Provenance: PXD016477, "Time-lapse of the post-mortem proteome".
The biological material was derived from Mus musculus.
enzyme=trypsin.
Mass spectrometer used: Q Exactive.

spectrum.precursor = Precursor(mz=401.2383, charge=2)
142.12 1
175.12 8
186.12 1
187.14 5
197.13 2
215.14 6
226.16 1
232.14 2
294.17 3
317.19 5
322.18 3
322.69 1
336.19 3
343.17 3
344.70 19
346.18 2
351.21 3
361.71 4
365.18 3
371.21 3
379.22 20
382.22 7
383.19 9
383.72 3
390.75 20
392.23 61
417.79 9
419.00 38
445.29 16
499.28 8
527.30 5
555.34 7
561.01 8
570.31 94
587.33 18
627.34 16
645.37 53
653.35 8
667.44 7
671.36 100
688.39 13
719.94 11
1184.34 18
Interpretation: LTAQRGR - strong
Mods: none
Molecular formula: C32H60N14O10
Monoisotopic mass: 800.4617 Da
Mass error: +0.5 ppm
Intensity explained: 55%
Cleavages seen: 4 of 6
Order not shown by the fragments: A3-R5
Matched peaks:
142.12 1 ?
175.12 8 y1
186.12 1 ?
187.14 5 a2
197.13 2 b2-H2O
215.14 6 b2
226.16 1 ?
232.14 2 y2
294.17 3 y5++
317.19 5 ?
322.18 3 ?
322.69 1 ?
336.19 3 y6-NH3++
343.17 3 ?
344.70 19 y6++
346.18 2 ?
351.21 3 ?
361.71 4 ?
365.18 3 ?
371.21 3 y3-NH3
379.22 20 ?
382.22 7 ?
383.19 9 ?
383.72 3 ?
390.75 20 ?
392.23 61 prec-H2O++
417.79 9 ?
419.00 38 ?
445.29 16 ?
499.28 8 y4-NH3
527.30 5 ?
555.34 7 ?
561.01 8 ?
570.31 94 y5-NH3
587.33 18 y5
627.34 16 ?
645.37 53 ?
653.35 8 ?
667.44 7 ?
671.36 100 y6-NH3
688.39 13 y6
719.94 11 ?
1184.34 18 ?